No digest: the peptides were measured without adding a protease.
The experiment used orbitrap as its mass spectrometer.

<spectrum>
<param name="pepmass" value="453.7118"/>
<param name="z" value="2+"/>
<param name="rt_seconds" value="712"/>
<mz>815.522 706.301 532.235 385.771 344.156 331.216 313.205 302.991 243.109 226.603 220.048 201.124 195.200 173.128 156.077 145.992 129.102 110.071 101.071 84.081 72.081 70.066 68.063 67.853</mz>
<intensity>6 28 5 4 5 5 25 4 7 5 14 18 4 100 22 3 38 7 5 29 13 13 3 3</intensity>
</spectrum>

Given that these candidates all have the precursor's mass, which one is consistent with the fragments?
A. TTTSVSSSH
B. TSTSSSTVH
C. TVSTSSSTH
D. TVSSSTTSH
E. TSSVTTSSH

D

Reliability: 99%
Ion assignments: immonium V (72.081); immonium H (110.071); y1 (156.077); a2 (173.128); b2 (201.124); y2 (243.109); y3 (344.156); y5 (532.235); y7 (706.301)